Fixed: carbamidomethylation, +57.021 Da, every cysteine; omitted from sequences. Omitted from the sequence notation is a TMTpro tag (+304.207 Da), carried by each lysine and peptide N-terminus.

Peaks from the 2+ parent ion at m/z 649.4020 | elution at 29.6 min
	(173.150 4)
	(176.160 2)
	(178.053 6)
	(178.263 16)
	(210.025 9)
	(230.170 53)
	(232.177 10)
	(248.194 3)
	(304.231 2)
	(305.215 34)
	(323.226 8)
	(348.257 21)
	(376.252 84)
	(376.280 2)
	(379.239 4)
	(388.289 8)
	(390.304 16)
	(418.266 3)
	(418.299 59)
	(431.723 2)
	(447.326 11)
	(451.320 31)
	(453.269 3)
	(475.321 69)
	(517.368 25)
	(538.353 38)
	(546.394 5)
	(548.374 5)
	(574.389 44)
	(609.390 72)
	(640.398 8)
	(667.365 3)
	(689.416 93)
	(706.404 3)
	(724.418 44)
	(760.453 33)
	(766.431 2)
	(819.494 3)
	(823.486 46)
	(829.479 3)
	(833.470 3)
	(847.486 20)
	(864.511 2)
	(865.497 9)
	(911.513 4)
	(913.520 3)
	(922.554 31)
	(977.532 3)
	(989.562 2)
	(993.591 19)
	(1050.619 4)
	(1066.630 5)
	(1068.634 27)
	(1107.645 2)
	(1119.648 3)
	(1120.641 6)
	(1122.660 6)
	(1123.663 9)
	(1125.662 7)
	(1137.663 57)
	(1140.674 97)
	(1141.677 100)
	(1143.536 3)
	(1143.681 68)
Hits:
1. AVVDASK: 99%
Formula: C45[13C]14H102N10[15N]4O17
Error: -0.3 ppm
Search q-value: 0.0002
From protein: Copine-1 (Cpne1, Q8C166)
Position in protein: 433-439
Taxon: Mus musculus
Observed mass: 1296.789 Da
Residues the ladder does not order: none
Peak assignments:
305.215 → tag ion
348.257 → a1
376.252 → b1
447.326 → a2
451.320 → y1
453.269 → y6-NH3++
475.321 → b2
538.353 → y2
546.394 → a3
574.389 → b3
609.390 → y3
640.398 → parent-H2O++
689.416 → b4
706.404 → y4-H2O
724.418 → y4
760.453 → b5
819.494 → a6
823.486 → y5
829.479 → b6-H2O
847.486 → b6
922.554 → y6

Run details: Taxon: Mus musculus. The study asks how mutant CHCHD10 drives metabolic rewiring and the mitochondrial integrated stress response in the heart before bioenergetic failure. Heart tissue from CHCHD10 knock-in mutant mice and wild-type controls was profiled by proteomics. Recorded for this sample: material: heart. Protease: trypsin. Peptides were fragmented with HCD and the spectra were recorded on Orbitrap Fusion Lumos.